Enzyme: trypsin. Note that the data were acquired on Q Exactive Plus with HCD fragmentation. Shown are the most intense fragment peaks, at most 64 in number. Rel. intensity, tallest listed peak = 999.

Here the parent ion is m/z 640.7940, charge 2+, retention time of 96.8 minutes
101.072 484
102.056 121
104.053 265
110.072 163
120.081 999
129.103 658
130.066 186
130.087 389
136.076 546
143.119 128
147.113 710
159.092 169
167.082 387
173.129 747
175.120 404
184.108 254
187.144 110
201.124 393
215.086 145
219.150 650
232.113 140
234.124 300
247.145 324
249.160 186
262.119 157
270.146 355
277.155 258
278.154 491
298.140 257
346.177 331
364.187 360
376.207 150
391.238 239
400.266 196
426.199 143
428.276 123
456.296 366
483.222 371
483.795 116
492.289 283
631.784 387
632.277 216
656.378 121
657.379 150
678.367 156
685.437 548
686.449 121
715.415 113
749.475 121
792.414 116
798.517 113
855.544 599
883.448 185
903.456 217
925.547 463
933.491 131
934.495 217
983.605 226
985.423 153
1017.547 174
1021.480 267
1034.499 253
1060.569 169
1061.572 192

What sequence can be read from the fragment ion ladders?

The precursor's neutral mass is 1279.573 Da, given m/z 640.7940 and charge 2+.

The y series goes from the C-terminus, and its starting value is water plus a proton (19.018):
y1 147.113: +128.095 = K
y2 278.154: +131.041 = M
y3 391.238: +113.084 = L/I
y4 492.289: +101.051 = T
y5 678.367: +186.078 = W
y6 792.414: +114.047 = N
y8 1021.480: +229.066 = a gap that could be D + N
The last y ion falls 259.10 short of MH+, which corresponds to a gap that could be C + R, or M + Q

Result: {259.10}{229.066}NWTLMK, incomplete where a mass is shown. I and L are not distinguished.

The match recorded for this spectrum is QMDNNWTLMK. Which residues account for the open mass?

- QM: calculated 259.099, observed 259.10
- DN: calculated 229.070, observed 229.066
Peptide mass: 1279.569 Da (calculated).

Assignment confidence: near certain, 99%
Annotated peaks: 147.113 (y(1)), 129.103 (y(1)-H2O), 278.154 (y(2)), 101.072 (a(1)), 130.087 (y(1)-NH3), 631.784 (parent-H2O++), 492.289 (y(4)), 1021.480 (y(8)), 104.053 (imm M), 391.238 (y(3)), 632.277 (parent-NH3++), 159.092 (imm W), 678.367 (y(5)), 985.423 (b(8)-H2O), 232.113 (a(2)), 792.414 (y(6))